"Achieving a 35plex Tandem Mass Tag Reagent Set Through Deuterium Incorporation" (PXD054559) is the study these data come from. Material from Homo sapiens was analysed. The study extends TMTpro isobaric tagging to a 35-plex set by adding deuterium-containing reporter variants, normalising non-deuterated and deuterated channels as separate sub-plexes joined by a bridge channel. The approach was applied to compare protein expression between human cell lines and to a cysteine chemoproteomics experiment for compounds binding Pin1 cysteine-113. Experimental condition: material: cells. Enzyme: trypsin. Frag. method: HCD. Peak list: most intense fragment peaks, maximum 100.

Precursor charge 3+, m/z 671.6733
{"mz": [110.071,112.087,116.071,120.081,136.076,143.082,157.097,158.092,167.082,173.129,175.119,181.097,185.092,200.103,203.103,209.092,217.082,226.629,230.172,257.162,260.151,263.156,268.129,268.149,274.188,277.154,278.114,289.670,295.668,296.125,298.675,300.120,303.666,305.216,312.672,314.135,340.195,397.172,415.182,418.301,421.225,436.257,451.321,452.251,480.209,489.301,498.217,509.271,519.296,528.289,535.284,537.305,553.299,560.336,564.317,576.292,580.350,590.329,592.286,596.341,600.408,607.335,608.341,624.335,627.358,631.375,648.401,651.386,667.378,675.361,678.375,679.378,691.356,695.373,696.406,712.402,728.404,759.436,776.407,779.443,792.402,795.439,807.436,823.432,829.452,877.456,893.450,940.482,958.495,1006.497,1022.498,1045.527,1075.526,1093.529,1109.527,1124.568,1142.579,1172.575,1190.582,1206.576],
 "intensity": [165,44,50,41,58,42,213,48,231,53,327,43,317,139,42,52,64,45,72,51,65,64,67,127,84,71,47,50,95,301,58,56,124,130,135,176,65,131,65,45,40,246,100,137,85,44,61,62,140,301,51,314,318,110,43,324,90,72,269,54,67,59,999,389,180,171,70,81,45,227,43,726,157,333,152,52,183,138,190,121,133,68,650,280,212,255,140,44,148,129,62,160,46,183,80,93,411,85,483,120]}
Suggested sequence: [+304.2071]-M[+15.9949]TAAQPSETTVGNMVR [0.65]; alternatively [+304.2071]-MTAAQPSETTVGNM[+15.9949]VR [0.30]
These differ only in where the modification sits.
Protein: Translation initiation factor eIF2B subunit beta (EIF2B2, P49770)
Protein positions: 68-83
Species: Homo sapiens
Measured neutral mass: 2011.998 Da
Annotation, taking the likeliest candidate: y1 = 175.119, y2 = 274.188, y5 = 576.292, y6 = 675.361, y7 = 776.407, y8 = 877.456, y9 = 1006.497, y10 = 1093.529, y11 = 1190.582, b1 = 452.251, b2 = 553.299, b3 = 624.335, b4 = 695.373, b5 = 823.432, y1-NH3 = 158.092, y2-NH3 = 257.162, y10-H2O = 1075.526, y11-H2O = 1172.575, b2-CH4SO = 489.301, b2-H2O = 535.284, b3-CH4SO = 560.336, b4-CH4SO = 631.375, b5-CH4SO = 759.436, a3 = 596.341, a4 = 667.378, a5 = 795.439, internal PSE-H2O = 296.125, internal PSE = 314.135, internal PSET = 415.182, immonium R-NH3 = 112.087, whole tag = 305.216